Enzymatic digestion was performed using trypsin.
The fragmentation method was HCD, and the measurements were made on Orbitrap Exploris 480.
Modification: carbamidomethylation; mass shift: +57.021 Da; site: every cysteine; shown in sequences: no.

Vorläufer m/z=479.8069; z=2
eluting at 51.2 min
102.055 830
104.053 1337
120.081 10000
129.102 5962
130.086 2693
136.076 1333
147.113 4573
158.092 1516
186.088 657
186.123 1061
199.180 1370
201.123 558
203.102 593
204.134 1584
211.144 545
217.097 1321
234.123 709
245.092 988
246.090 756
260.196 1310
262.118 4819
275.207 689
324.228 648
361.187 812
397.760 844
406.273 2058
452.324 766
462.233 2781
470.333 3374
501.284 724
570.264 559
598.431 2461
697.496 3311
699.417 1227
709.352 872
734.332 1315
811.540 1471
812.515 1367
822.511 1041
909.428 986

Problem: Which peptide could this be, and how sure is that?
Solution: FNVKPILK (confidence 99%)

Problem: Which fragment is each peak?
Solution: y1 = 147.113, y2 = 260.196, y4 = 470.333, y5 = 598.431, y6 = 697.496, y7 = 811.540, y7^2 = 406.273, b2 = 262.118, b3 = 361.187, b6 = 699.417, y1-18 = 129.102, y1-17 = 130.086, y4-18 = 452.324, y7-17^2 = 397.760, b2-17 = 245.092, a2 = 234.123, internal PI = 211.144, internal PIL = 324.228, immonium F = 120.081

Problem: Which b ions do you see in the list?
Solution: b2, b3 and b6.

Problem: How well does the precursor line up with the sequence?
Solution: With a calculated m/z of 479.8078, the error comes to -2.0 ppm.